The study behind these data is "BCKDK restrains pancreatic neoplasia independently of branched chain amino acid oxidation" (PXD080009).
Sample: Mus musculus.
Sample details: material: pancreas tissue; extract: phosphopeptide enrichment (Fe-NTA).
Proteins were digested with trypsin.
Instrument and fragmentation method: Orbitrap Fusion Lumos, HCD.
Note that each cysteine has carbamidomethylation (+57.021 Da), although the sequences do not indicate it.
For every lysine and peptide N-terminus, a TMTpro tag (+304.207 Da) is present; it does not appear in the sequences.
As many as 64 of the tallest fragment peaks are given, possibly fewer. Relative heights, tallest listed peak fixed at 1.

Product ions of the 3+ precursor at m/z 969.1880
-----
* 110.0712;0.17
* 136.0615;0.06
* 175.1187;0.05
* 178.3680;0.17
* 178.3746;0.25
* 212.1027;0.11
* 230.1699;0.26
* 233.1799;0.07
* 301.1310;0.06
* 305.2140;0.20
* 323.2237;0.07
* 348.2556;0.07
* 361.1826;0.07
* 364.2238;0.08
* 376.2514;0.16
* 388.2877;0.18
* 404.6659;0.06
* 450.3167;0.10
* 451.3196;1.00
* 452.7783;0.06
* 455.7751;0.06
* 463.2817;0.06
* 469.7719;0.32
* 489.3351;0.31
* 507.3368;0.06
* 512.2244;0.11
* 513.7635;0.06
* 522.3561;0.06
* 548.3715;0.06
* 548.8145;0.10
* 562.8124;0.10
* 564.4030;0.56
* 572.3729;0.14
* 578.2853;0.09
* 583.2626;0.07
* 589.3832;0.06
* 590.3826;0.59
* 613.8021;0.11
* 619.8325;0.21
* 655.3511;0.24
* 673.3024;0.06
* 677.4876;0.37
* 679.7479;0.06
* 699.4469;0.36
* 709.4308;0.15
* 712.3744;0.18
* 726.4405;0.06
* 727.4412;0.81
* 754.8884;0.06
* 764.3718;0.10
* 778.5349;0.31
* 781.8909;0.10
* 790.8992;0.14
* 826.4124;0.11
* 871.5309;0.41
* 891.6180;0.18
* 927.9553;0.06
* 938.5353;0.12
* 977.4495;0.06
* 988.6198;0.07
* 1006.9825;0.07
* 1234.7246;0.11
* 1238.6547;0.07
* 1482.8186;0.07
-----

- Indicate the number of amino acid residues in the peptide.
  Residues: 20.

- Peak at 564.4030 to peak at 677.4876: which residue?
  The gap comes to 113.0846. The residue that fits is leucine or isoleucine (L/I), residue mass 113.0841.

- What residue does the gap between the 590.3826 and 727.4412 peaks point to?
  The distance between the peaks is 137.0586, which fits the residue mass of histidine (H), 137.0589.

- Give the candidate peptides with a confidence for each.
  AITHPNWNANTM[+15.9949]NNDLTLLK (0.99)

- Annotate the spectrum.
  110.0712 is imm H; 212.1027 is int(PN); 301.1310 is int(NW); 305.2140 is cleaved tag; 348.2556 is a1; 364.2238 is b4^2; 376.2514 is b1; 451.3196 is y1; 469.7719 is b6^2; 489.3351 is b2; 512.2244 is int(PNWN); 562.8124 is b7^2; 564.4030 is y2; 572.3729 is b3-18; 583.2626 is int(PNWNA); 590.3826 is b3; 619.8325 is b8^2; 655.3511 is b9^2; 677.4876 is y3; 699.4469 is a4; 709.4308 is b4-18; 712.3744 is b10^2; 727.4412 is b4; 778.5349 is y4; 891.6180 is y5; 938.5353 is b6; 1234.7246 is y8; 1238.6547 is b8; 1482.8186 is y10

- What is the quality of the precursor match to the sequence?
  The calculated m/z equals 969.1877; accordingly, the error equals +0.3 ppm.

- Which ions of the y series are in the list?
  y1, y2, y3, y4, y5, y8 and y10.